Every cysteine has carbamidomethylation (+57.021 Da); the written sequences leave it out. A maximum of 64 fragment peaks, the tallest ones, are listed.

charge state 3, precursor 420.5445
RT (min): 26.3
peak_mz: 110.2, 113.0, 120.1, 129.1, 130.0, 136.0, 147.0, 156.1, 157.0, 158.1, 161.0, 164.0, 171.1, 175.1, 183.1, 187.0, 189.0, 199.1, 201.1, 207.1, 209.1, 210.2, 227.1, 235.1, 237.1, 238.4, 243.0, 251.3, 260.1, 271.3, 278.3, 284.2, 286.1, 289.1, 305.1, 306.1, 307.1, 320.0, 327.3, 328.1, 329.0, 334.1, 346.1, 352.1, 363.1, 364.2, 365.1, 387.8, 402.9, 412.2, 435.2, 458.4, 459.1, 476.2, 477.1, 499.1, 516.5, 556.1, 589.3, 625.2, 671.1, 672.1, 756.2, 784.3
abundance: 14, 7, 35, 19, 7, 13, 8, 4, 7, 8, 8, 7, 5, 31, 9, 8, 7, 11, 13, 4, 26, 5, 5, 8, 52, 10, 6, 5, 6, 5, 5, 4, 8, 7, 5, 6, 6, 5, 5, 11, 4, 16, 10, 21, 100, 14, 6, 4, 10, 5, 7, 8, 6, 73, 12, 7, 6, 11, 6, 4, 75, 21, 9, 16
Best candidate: HVDFGDILGMR - high
Modifications: none
Elemental formula: C55H86N16O16S
Monoisotopic mass: 1258.6128 Da
Precursor error: -0.9 ppm
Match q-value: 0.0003
Taxon: Drosophila melanogaster
Residues whose order the peaks leave open: H1-V2
Peak identities: {"175.1": "y1", "306.1": "y2", "363.1": "y3", "476.2": "y4", "589.3": "y5", "237.1": "b2", "352.1": "b3", "499.1": "b4", "556.1": "b5", "671.1": "b6", "784.3": "b7", "157.0": "y1-H2O", "158.1": "y1-NH3", "289.1": "y2-NH3", "346.1": "y3-NH3", "334.1": "b3-H2O", "209.1": "a2", "120.1": "immonium F", "364.2": "y3+i", "477.1": "y4+i", "672.1": "b6+i"}

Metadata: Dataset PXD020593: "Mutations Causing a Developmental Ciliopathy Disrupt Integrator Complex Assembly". Species in the dataset: Drosophila melanogaster and Homo sapiens. Conditions of this sample: strain: S2. enzyme=trypsin. Analysis was carried out on Orbitrap Fusion. Fragment tolerance: 0.5 m/z.